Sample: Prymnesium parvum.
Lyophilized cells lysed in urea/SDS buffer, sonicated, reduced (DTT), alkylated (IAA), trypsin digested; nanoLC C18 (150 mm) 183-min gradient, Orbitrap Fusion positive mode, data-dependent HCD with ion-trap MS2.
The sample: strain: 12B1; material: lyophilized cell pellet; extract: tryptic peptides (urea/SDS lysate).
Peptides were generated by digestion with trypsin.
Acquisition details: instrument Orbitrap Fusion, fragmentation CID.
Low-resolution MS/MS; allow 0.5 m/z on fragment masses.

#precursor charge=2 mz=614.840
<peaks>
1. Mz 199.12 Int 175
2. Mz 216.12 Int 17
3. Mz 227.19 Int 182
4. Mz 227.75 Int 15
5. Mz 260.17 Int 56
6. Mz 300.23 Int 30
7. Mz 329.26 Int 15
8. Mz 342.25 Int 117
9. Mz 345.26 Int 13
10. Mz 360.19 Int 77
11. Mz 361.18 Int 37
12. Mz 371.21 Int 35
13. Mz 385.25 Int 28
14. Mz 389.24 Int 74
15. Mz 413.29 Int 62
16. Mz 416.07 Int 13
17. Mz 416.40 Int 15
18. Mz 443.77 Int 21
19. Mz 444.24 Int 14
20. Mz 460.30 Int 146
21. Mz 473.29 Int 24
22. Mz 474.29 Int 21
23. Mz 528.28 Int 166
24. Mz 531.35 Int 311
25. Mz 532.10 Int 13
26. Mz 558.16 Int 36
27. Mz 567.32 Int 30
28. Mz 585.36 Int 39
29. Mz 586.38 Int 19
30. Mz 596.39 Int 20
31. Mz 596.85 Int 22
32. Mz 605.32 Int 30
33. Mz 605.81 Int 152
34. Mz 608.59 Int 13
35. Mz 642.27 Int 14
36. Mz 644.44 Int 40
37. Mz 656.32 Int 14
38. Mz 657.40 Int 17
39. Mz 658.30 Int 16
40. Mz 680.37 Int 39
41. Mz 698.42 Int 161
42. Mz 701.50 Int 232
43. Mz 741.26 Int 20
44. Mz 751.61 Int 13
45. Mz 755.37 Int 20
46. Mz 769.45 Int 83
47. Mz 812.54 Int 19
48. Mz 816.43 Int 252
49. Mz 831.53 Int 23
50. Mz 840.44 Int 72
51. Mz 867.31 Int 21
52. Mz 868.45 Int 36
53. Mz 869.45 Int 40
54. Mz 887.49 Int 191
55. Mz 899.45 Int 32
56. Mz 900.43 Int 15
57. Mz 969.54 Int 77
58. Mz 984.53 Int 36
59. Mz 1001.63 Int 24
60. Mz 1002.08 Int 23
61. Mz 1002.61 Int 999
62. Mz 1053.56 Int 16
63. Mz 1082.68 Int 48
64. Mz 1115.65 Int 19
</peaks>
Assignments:
260.17,y_2 +LK
389.24,y_3 +E
460.30,y_4 +A
531.35,y_5 +A
644.44,y_6 +I
701.50,y_7 +G
816.43,y_8 +D
887.49,y_9 +A
1002.61,y_10 +D
227.19,b_2 +LL
342.25,b_3 +D
413.29,b_4 +A
528.28,b_5 +D
585.36,b_6 +G
698.42,b_7 +I
769.45,b_8 +A
840.44,b_9 +A
969.54,b_10 +E
1082.68,b_11 +L
371.21,y_3-H2O
869.45,y_9-H2O
984.53,y_10-H2O
567.32,b_6-H2O
680.37,b_7-H2O
199.12,a_2
385.25,a_4
605.81,p-H2O++
586.38,b_6 isotope
Assignment: LLDADGIAAELK
How sure: 0.99
Modified residues: none; Molecular formula: C54H93N13O19; Calculated monoisotopic mass: 1227.6711 Da; Matched intensity: 83%; Bonds covered: 10 of 11